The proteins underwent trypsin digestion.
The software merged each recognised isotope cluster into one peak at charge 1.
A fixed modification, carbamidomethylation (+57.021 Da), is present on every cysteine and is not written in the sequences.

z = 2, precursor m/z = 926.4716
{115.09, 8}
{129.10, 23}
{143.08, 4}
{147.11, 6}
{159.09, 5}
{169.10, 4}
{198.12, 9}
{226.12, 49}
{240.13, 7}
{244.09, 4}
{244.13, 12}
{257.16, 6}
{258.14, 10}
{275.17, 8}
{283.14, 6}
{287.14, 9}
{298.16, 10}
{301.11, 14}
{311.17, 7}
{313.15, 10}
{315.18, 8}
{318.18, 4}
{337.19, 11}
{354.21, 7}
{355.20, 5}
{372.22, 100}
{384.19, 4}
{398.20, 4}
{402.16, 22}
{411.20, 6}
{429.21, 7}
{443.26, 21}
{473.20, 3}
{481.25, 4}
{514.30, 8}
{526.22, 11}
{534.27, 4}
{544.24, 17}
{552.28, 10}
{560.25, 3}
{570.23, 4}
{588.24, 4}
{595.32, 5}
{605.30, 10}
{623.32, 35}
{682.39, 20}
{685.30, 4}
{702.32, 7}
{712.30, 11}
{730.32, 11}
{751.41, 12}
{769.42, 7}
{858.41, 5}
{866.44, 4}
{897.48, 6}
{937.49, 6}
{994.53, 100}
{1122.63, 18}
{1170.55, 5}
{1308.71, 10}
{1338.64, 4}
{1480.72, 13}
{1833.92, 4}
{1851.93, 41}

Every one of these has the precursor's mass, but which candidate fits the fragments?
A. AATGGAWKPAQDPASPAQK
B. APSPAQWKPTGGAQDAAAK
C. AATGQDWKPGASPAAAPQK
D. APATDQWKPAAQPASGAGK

C, namely AATGQDWKPGASPAAAPQK.

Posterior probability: 99%
Assigned peaks: a2 115.09 | y1-H2O 129.10 | b2 143.08 | y1 147.11 | W immonium 159.09 | internal PA 169.10 | b3-H2O 226.12 | internal PAA 240.13 | internal QD 244.09 | b3 244.13 | y2-H2O 257.16 | y2-NH3 258.14 | y2 275.17 | b4-H2O 283.14 | internal TGQ 287.14 | internal GQD 301.11 | internal PAAA 311.17 | internal PGAS 313.15 | internal WK 315.18 | y3-H2O 354.21 | y3-NH3 355.20 | y3 372.22 | internal TGQD 402.16 | b5-H2O 411.20 | b5 429.21 | y4 443.26 | y5 514.30 | b6-H2O 526.22 | b6 544.24 | y7 682.39 | a7 702.32 | b7-H2O 712.30 | b7 730.32 | y8-H2O 751.41 | y8 769.42 | b8 858.41 | y10 897.48 | y11 994.53 | y12 1122.63 | b12 1170.55 | y13 1308.71 | b14 1338.64 | b16 1480.72 | precursor 1851.93